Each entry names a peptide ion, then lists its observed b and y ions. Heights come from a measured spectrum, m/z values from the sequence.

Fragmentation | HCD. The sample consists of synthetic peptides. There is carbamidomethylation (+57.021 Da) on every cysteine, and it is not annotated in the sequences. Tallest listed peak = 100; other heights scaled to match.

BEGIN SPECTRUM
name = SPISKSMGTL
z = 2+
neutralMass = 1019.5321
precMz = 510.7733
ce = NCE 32
#mz  I(rel) (%)  ion
132.102  43  y1
185.092  50  b2
233.150  14  y2
290.171  6  y3
298.176  14  b3
385.208  8  b4
421.212  3  y4
445.226  11  b9++
467.257  44  y9++
508.244  7  y5
513.303  12  b5
600.335  4  b6
636.339  17  y6
723.371  100  y7
731.376  4  b7
788.397  7  b8
836.455  54  y8
889.445  17  b9
933.507  4  y9
END SPECTRUM

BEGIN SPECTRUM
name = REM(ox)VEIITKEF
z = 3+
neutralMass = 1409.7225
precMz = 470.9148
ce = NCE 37
#mz  I(rel) (%)  ion
166.086  100  y1
217.097  42  b3++
286.151  30  b2
423.224  35  y3
433.186  86  b3
524.271  32  y4
532.255  68  b4
558.808  41  b9++
637.356  13  y5
661.297  80  b5
750.440  6  y6
774.381  18  b6
887.466  3  b7
END SPECTRUM

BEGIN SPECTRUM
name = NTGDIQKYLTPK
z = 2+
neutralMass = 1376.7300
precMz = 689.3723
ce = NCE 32
#mz  I(rel) (%)  ion
147.113  10  y1
216.098  26  b2
244.166  100  y2
273.119  2  b3
345.213  23  y3
388.146  20  b4
439.261  1  y7++
458.297  4  y4
460.727  1  b8++
495.803  3  y8++
501.230  6  b5
553.316  3  y9++
567.793  1  b10++
581.827  17  y10++
621.361  13  y5
629.289  5  b6
632.351  22  y11++
749.456  11  y6
757.384  3  b7
877.514  13  y7
920.447  9  b8
990.598  8  y8
1033.531  7  b9
1105.625  5  y9
1134.579  11  b10
1162.647  20  y10
1263.694  1  y11
END SPECTRUM

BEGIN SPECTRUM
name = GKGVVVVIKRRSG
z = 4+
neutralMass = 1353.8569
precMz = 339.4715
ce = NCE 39
#mz  I(rel) (%)  ion
163.071  2  y2
186.124  35  b2
243.145  17  b3
302.188  9  y5++
319.172  13  y3
342.214  41  b4
358.730  37  y6++
408.264  100  y7++
441.282  17  b5
457.798  58  y8++
507.333  7  y9++
603.369  5  y5
716.453  5  y6
END SPECTRUM

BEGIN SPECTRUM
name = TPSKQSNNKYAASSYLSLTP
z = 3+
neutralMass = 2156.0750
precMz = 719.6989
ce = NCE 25
#mz  I(rel) (%)  ion
116.071  95  y1
199.108  3  b2
217.118  43  y2
414.235  2  b4
493.257  3  b9++
542.293  1  b5
574.788  7  b10++
610.307  19  b11++
629.325  2  b6
645.826  5  b12++
689.341  3  b13++
732.857  10  b14++
743.368  1  b7
814.389  28  b15++
870.931  30  b16++
872.431  2  y16++
914.447  54  b17++
970.989  53  b18++
985.506  3  b9
1021.513  100  b19++
END SPECTRUM

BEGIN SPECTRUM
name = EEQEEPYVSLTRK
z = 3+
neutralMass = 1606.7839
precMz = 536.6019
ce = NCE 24
#mz  I(rel) (%)  ion
147.113  3  y1
259.092  13  b2
259.176  1  y4++
302.692  9  y5++
303.214  1  y2
352.227  4  y6++
387.151  5  b3
404.262  3  y3
433.758  3  y7++
482.285  97  y8++
516.194  1  b4
517.346  3  y4
546.806  51  y9++
604.378  23  y5
611.327  100  y10++
645.236  3  b5
675.357  53  y11++
703.446  7  y6
739.878  4  y12++
742.289  2  b6
866.509  1  y7
905.352  3  b7
963.562  5  y8
1004.421  1  b8
1092.605  1  y9
END SPECTRUM